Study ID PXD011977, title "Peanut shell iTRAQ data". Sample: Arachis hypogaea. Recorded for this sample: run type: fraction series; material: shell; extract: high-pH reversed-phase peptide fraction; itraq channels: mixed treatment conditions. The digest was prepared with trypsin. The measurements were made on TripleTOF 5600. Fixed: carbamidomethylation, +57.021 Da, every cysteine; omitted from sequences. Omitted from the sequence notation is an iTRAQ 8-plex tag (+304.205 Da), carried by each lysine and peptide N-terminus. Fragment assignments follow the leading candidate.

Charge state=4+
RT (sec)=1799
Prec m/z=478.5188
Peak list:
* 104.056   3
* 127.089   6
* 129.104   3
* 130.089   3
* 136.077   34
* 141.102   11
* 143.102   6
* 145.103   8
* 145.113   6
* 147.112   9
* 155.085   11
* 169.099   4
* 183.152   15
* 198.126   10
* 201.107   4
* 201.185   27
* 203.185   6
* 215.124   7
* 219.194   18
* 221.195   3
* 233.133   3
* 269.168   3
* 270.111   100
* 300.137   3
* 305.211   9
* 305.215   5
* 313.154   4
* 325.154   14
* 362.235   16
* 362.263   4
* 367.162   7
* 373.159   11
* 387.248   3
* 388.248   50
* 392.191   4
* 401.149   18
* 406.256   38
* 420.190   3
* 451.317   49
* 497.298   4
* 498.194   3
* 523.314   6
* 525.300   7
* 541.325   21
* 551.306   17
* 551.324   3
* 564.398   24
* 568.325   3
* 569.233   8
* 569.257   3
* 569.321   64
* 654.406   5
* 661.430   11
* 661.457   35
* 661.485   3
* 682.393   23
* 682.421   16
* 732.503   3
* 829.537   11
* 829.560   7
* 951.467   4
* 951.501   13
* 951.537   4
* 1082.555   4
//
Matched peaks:
* 104.056 = imm(M)
* 136.077 = imm(Y)
* 300.137 = int. MPA
* 305.211 = whole tag
* 401.149 = int. PGDM
* 406.256 = b1
* 451.317 = y1
* 541.325 = a2
* 551.306 = b2-H2O
* 564.398 = y2
* 569.233 = int. PGDMPA
* 569.321 = b2
* 654.406 = a3
* 661.457 = y3
* 732.503 = y4
* 829.537 = y5
* 951.501 = b6
* 1082.555 = b7
Ranking: {"TYLPGDMPAPLK": "99%"}
Modified residues: only the fixed ones
Formula: C74[13C]14H143N19[15N]2O23S
Calculated monoisotopic mass: 1910.0797 Da
Precursor mass error: -17.5 ppm
Bond coverage: 8 of 11